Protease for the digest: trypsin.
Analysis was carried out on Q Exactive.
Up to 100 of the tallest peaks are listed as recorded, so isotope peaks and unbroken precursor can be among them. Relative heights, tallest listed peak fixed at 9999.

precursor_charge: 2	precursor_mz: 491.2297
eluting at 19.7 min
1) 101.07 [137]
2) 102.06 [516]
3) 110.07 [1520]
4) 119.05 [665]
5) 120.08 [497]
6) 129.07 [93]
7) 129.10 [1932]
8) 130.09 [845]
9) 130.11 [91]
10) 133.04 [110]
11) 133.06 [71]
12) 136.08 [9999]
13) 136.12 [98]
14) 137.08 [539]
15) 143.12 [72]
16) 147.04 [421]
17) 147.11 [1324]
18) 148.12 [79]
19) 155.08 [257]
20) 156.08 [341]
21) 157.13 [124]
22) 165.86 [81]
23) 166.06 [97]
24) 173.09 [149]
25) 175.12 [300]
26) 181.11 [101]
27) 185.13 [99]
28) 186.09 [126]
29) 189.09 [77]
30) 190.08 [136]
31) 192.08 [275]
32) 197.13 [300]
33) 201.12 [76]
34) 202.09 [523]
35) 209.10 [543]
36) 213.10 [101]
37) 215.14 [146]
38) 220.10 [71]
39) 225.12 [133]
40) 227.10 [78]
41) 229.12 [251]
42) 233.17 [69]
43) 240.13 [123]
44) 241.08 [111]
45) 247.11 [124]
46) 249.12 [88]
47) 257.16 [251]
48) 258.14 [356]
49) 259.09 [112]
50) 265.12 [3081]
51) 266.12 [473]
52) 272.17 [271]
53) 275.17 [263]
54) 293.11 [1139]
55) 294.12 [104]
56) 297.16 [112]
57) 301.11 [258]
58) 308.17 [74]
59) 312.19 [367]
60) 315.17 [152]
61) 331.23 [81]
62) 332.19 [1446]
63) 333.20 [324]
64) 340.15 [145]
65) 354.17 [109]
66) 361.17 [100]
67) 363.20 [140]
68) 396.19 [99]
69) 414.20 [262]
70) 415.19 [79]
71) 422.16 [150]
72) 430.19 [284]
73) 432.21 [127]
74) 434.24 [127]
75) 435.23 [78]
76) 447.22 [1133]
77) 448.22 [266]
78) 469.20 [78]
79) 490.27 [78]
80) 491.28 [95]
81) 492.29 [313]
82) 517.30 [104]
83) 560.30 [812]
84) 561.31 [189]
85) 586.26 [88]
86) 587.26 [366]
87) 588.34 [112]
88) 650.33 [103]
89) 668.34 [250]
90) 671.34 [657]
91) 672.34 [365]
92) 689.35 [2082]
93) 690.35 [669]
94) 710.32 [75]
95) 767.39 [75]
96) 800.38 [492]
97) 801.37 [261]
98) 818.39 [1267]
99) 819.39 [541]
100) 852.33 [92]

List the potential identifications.
- YEEIDGQK	99%

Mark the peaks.
Imm-Y 136.08
a2 265.12
y6 689.35
y1-H2O 129.10
y3 332.19
y1 147.11
y7 818.39
b2 293.11
y4 447.22
y1-NH3 130.09
y5 560.30
y6 iso1 690.35
y6-H2O 671.34
y7 iso1 819.39
Imm-Y iso1 137.08
Imm-E 102.06
y7-H2O 800.38
a2 iso1 266.12
y2-NH3 258.14
y3 iso1 333.20
y4-NH3 430.19
y4 iso1 448.22
y2 275.17
internal IDGQ 414.20
internal DGQ 301.11
y2-H2O 257.16
internal ID 229.12
y3-NH3 315.17
b3 422.16
Imm-Q 101.07
internal GQ 186.09
internal EE 259.09
internal EE-H2O 241.08
b2 iso1 294.12
y1-H2O iso1 130.11
internal EIDG 415.19
y1 iso1 148.12
internal ID-CO 201.12
Likely interfering peptide: IAAHAADLAK, charge 2, m/z 490.78; its peaks: b2 185.13, y3 331.23, y5 517.30, y6 588.34, b7 650.33